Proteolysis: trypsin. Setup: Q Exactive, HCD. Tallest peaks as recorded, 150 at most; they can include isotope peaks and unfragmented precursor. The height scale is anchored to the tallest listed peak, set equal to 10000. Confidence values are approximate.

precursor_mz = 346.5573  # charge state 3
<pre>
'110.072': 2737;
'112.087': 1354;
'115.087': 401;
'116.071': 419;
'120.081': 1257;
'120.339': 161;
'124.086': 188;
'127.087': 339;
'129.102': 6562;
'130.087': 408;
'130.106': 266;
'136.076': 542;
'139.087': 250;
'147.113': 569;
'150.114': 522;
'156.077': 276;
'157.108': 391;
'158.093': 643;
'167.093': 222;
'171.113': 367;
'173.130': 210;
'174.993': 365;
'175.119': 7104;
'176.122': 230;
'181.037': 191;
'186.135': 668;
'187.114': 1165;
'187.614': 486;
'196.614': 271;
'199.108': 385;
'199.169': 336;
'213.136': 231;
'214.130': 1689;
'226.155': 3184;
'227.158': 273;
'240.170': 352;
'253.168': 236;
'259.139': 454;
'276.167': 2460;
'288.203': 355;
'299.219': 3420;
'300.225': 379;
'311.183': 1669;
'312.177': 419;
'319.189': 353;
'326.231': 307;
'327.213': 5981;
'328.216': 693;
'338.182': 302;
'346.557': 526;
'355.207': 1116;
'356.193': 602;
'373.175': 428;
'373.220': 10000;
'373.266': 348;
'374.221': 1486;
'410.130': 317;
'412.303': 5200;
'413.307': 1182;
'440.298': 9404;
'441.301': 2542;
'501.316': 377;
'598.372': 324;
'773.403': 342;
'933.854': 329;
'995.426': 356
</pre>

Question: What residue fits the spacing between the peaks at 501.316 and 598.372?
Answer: Observed 97.056, residue mass 97.053, matched to proline (P).

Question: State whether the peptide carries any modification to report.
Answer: Yes, it has carbamidomethylation on the N-terminus.

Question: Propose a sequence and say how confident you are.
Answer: (+57.02)-RILPKPTR (0.85)

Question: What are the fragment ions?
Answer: 112.087 (immonium R-NH3), 157.108 (y1-H2O), 158.093 (y1-NH3), 171.113 (int PT-CO), 175.119 (y1), 176.122 (y1 13C), 186.135 (a1), 187.114 (y3++), 187.614 (y3++ 13C), 199.108 (int PT), 214.130 (b1), 226.155 (int PK), 227.158 (int PK 13C), 259.139 (y2-NH3), 276.167 (y2), 299.219 (a2), 300.225 (a2 13C), 327.213 (b2), 328.216 (b2 13C), 346.557 (parent+++), 355.207 (y3-H2O), 356.193 (y3-NH3), 373.220 (y3), 374.221 (y3 13C), 412.303 (a3), 413.307 (a3 13C), 440.298 (b3), 441.301 (b3 13C), 501.316 (y4), 598.372 (y5)

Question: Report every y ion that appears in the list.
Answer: y1, y2, y3, y4 and y5.

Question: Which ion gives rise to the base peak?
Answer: The ion y3 accounts for m/z 373.220: the last 3 residues (PTR), charge 1+.

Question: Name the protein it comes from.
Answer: Small ribosomal subunit protein eS7 (RPS7, P62081), residues 99 to 106.